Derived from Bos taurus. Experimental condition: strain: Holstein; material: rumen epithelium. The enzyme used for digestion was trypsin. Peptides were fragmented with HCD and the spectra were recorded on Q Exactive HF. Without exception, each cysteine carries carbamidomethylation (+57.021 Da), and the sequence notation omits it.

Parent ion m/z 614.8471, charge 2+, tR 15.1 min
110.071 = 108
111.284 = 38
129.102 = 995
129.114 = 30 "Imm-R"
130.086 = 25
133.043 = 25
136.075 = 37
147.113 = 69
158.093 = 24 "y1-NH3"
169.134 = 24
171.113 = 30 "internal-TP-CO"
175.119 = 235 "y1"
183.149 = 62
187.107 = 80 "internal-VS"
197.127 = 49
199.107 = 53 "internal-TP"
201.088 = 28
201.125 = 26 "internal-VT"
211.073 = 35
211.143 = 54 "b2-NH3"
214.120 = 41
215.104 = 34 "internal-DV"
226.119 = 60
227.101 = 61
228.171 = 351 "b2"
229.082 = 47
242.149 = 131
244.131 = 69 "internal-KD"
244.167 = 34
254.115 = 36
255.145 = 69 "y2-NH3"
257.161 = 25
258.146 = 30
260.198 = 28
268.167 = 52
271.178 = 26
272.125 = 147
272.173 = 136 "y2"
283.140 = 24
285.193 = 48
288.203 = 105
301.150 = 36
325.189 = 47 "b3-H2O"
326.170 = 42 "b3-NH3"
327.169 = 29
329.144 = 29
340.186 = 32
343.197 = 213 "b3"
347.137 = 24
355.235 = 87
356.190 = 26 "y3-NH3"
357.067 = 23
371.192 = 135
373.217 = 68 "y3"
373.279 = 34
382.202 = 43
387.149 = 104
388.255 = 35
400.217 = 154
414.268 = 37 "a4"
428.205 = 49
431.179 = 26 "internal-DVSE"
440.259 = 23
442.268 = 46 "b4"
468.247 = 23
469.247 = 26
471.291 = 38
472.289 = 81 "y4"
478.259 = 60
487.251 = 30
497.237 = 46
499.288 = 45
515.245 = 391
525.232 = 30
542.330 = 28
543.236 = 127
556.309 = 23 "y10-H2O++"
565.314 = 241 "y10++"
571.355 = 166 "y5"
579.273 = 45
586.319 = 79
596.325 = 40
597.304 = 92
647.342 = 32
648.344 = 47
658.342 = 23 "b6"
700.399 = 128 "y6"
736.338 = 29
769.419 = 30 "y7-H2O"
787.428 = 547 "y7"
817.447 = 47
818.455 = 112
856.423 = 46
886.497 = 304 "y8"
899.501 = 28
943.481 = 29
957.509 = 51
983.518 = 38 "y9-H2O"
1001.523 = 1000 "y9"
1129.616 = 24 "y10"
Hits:
1) VKDVSEVVTPR: 99%
Modified residues: none | Formula: C53H93N15O18 | Bonds covered: 10 of 10 | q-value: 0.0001 | Observed mass: 1227.680 Da